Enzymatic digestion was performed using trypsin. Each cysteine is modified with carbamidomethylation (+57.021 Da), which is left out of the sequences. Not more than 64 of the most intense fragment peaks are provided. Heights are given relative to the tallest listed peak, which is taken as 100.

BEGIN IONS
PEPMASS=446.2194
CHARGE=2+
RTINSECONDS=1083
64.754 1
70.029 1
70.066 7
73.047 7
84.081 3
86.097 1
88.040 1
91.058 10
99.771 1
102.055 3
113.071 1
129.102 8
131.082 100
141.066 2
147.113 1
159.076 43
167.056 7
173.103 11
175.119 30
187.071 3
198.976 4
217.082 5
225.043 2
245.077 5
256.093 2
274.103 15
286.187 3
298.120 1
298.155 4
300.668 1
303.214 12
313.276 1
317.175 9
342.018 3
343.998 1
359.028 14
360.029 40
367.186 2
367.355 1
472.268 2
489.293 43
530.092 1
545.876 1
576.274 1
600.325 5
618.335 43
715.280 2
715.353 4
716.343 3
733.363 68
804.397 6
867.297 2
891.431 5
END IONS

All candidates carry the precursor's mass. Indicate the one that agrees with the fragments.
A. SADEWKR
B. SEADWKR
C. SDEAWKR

A: SADEWKR. b and y ions matched: 9 for A, 5 for B and 4 for C.

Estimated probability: 99%
Matched peaks:
mz,ion
84.081,K-NH3 immonium
88.040,D immonium
102.055,E immonium
131.082,a2+
141.066,b2-H2O+
159.076,b2+
175.119,y1+
187.071,AD internal
217.082,DE-CO internal
245.077,DE internal
256.093,b3-H2O+
274.103,b3+
286.187,y2-NH3+
300.668,y4-H2O++
303.214,y2+
367.186,y5++
472.268,y3-NH3+
489.293,y3+
600.325,y4-H2O+
618.335,y4+
715.353,y5-H2O+
716.343,y5-NH3+
733.363,y5+
804.397,y6+
891.431,precursor+